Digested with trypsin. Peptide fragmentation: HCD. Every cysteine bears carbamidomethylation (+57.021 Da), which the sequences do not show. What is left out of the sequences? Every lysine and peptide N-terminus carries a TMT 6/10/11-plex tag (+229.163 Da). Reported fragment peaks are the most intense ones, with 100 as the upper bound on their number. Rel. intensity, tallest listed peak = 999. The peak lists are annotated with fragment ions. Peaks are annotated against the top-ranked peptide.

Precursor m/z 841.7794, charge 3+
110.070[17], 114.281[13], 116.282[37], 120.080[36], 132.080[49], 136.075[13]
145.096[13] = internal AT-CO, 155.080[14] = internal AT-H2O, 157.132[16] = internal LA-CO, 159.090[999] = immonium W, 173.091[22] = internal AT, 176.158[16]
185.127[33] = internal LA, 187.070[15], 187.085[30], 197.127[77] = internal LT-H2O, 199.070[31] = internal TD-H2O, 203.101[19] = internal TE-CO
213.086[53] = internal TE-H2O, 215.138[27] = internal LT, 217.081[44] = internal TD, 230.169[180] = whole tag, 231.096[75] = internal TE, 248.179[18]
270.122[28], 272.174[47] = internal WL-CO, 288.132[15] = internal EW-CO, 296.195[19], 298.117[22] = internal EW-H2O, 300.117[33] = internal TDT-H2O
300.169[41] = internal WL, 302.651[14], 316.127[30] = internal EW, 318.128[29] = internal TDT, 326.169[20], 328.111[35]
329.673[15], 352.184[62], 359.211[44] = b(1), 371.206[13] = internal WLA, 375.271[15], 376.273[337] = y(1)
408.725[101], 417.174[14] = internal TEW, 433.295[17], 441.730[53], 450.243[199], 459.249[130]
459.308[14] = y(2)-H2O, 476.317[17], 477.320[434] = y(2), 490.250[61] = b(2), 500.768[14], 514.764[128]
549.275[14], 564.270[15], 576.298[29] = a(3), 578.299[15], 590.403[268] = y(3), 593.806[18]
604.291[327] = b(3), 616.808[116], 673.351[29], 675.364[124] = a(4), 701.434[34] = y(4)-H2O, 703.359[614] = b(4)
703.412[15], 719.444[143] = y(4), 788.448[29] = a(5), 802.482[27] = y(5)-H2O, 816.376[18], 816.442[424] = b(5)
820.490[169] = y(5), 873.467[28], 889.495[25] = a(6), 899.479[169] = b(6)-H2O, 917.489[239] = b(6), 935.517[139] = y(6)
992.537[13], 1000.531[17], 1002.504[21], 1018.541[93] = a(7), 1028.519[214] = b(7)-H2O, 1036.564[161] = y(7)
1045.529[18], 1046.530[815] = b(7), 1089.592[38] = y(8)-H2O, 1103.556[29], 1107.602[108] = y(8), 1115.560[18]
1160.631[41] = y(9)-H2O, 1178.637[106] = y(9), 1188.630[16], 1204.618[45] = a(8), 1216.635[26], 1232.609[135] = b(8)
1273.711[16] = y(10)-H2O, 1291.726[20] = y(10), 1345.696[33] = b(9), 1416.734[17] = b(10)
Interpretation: EMNVLTEWLAATDTELTK [0.99]
PTMs: only the fixed ones; Molecular formula: C106[13C]8H185N23[15N]2O36S; Theoretical neutral mass: 2522.3344 Da; Backbone bonds with an ion: 17 of 17; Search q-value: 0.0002; Neutral mass: 2522.316 Da